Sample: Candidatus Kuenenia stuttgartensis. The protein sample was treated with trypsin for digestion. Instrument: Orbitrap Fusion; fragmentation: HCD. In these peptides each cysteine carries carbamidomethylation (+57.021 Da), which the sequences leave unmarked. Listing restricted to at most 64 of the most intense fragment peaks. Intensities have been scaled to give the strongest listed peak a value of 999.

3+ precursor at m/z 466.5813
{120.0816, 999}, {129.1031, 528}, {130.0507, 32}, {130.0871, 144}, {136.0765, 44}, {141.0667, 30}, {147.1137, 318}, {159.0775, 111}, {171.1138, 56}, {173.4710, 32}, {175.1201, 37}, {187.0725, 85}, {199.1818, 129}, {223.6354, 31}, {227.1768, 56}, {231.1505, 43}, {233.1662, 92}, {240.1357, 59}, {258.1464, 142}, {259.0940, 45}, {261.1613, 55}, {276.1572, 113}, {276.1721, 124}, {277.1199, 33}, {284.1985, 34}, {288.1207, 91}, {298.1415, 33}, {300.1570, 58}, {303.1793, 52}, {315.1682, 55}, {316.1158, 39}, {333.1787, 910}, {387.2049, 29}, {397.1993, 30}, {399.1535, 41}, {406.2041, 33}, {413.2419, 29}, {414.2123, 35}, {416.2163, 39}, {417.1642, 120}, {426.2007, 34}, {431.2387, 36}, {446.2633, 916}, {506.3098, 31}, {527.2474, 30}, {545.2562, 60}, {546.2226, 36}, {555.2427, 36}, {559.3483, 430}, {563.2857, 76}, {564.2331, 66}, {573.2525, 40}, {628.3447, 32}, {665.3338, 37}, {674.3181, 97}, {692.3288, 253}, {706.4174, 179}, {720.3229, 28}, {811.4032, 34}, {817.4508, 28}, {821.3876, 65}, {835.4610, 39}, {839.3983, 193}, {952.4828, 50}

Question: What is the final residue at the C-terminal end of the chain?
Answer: Lysine (K).

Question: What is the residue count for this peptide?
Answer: The peptide is 12 residues long.

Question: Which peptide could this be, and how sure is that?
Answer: FKTGEEFLIGEK
Est. probability: 99%
Alternatives: none

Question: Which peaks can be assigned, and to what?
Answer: y1 at 147.1137; y2 at 276.1572; y3 at 333.1787; y4 at 446.2633; y4²⁺ at 223.6354; y5 at 559.3483; y6 at 706.4174; y7 at 835.4610; b2 at 276.1721; b5 at 563.2857; b6 at 692.3288; b7 at 839.3983; b8 at 952.4828; y1-H2O at 129.1031; y1-NH3 at 130.0871; y2-H2O at 258.1464; y3-H2O at 315.1682; y7-H2O at 817.4508; b6-H2O at 674.3181; b7-H2O at 821.3876; a7 at 811.4032; internal-TG-H2O at 141.0667; internal-TG at 159.0775; internal-IG at 171.1138; internal-GE at 187.0725; internal-LI-CO at 199.1818; internal-LI at 227.1768; internal-FL-CO at 233.1662; internal-EE at 259.0940; internal-FL at 261.1613; internal-EF at 277.1199; internal-LIG at 284.1985; internal-TGE at 288.1207; internal-IGE at 300.1570; internal-GEE at 316.1158; internal-LIGE at 413.2419; internal-KTGE at 416.2163; internal-TGEE at 417.1642; immonium F at 120.0816

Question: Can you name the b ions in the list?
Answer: b2, b5, b6, b7 and b8.

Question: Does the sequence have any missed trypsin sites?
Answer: Cleavage did not occur after K2; the total is 1.

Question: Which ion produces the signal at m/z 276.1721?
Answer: m/z 276.1721 is assigned as b2, that is, the first 2 residues (FK), charge 1+.

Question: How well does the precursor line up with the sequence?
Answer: The theoretical m/z is 466.5819, which gives an error of -1.3 ppm.